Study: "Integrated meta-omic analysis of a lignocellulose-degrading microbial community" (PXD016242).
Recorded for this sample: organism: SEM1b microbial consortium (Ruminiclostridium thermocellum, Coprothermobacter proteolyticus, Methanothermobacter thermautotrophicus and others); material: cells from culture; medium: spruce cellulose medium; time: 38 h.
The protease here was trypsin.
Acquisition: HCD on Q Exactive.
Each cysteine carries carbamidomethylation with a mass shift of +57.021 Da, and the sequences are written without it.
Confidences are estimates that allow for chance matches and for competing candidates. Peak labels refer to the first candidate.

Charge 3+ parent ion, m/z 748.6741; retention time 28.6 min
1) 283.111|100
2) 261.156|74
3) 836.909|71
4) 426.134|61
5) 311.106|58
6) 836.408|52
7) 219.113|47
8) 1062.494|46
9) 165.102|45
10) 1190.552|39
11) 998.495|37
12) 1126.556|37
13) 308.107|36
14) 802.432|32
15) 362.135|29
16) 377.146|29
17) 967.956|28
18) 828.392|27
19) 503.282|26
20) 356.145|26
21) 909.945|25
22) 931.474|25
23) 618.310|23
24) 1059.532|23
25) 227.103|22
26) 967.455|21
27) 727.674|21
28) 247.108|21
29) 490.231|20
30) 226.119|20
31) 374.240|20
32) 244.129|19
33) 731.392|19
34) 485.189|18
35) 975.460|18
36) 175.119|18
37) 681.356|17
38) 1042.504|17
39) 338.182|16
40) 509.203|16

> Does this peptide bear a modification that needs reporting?
Yes, oxidation on M1.

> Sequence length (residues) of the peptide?
Residue count: 18.

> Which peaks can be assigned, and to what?
m/z 227.103: int(PE)
m/z 244.129: y2-NH3
m/z 247.108: b2-CH4SO
m/z 261.156: y2
m/z 283.111: a2
m/z 311.106: b2
m/z 356.145: int(PEE)
m/z 362.135: b3-CH4SO
m/z 374.240: y3
m/z 426.134: b3
m/z 485.189: int(PEEE)
m/z 503.282: y4
m/z 509.203: b4-CH4SO
m/z 618.310: y5
m/z 731.392: y6
m/z 802.432: y7
m/z 836.408: y14++
m/z 836.909: y14++ iso1
m/z 909.945: y15++
m/z 931.474: y8
m/z 967.455: y16++
m/z 967.956: y16++ iso1
m/z 1042.504: y9-NH3
m/z 1059.532: y9

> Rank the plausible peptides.
#1 M(+15.99)YDFPEEEKQEALDEINK	0.99

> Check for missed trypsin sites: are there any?
missed=1; after K9.

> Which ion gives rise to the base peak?
Peak m/z 283.111 -> a2: the first 2 residues (MY), charge 1+, minus CO.